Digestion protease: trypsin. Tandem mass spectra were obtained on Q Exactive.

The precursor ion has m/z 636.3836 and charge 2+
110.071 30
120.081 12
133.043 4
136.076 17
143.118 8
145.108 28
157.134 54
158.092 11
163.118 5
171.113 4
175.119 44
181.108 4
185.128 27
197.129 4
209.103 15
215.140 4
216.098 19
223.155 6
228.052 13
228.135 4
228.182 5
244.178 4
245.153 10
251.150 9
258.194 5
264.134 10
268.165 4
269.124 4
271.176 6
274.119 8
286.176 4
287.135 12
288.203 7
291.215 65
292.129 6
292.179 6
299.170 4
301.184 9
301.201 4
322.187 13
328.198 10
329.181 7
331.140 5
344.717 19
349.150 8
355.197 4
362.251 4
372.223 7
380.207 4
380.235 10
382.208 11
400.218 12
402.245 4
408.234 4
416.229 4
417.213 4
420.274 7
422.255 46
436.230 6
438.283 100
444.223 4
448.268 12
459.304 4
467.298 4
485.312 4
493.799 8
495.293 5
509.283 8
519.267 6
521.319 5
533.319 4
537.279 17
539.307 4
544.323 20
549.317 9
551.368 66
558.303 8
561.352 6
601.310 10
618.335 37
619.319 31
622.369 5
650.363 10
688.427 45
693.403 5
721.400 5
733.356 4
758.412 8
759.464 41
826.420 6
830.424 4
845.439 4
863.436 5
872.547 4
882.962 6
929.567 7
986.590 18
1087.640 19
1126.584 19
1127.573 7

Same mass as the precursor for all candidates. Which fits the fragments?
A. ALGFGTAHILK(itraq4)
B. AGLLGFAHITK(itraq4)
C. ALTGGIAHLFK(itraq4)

C; ALTGGIAHLFK(itraq4). Count the b and y ions that match: 5 for A, 1 for B and 16 for C.

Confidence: 99%
Annotated peaks: 110.071 [immonium H]; 120.081 [immonium F]; 143.118 [int. GI-CO]; 145.108 [tag ion]; 157.134 [a2]; 171.113 [int. GI]; 181.108 [int. AH-CO]; 185.128 [b2]; 197.129 [int. LT-H2O]; 209.103 [int. AH]; 215.140 [int. LT]; 216.098 [int. TGG]; 223.155 [int. HL-CO]; 228.135 [int. GGI]; 251.150 [int. HL]; 268.165 [b3-H2O]; 286.176 [b3]; 291.215 [y1]; 299.170 [int. GGIA]; 322.187 [int. IAH]; 329.181 [int. LTGG]; 372.223 [a5]; 380.235 [y5²⁺]; 382.208 [b5-H2O]; 400.218 [b5]; 420.274 [y2-H2O]; 438.283 [y2]; 493.799 [y8²⁺]; 495.293 [b6-H2O]; 544.323 [y9²⁺]; 551.368 [y3]; 688.427 [y4]; 693.403 [a8]; 721.400 [b8]; 759.464 [y5]; 872.547 [y6]; 929.567 [y7]; 986.590 [y8]; 1087.640 [y9]